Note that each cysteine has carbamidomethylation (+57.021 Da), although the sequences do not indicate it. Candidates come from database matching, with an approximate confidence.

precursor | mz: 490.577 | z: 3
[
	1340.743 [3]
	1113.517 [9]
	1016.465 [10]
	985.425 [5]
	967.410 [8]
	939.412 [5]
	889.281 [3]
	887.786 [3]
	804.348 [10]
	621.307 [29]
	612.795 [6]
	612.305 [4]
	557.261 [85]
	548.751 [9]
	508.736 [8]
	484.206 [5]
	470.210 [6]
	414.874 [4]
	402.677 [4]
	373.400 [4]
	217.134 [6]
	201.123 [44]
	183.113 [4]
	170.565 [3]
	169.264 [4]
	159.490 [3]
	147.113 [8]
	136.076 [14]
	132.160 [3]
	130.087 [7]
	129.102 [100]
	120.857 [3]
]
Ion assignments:
y1 +K	147.113
y7	1016.465
y7 2+	508.736
y8 +P	1113.517
y8 2+	557.261
y9 2+ +K	621.307
y1-H2O	129.102
y1-NH3	130.087
y8-NH3 2+	548.751
y9-H2O 2+	612.305
y9-NH3 2+	612.795
a2	201.123
int(PFDRCQ)	804.348
imm(Y)	136.076
Assignment: DIKPFDRCQYK
Assignment confidence: 90%
Mods: only the fixed ones
Molecular formula: C65H100N18O19S
Calculated mass: 1468.7133 Da
Matched intensity: 82%
Backbone bonds with an ion: 4 of 10
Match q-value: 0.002
Protein match: Uncharacterized protein LOC113505154 (LOC113505206, A0A7E5WTX0)
Position in protein: 305-315
Taxon: Trichoplusia ni
Measured neutral mass: 1468.709 Da

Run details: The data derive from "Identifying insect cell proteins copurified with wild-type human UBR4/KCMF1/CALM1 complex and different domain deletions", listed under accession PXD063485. Source organism: Trichoplusia ni. Conditions of this sample: strain: High Five cells; material: purified recombinant human UBR4/KCMF1/CALM1 complex with copurified insect proteins; extract: HisTrap affinity and size-exclusion purification. Proteins were digested with Asp-N. Mass spectrometer Orbitrap Exploris 480, fragmentation HCD.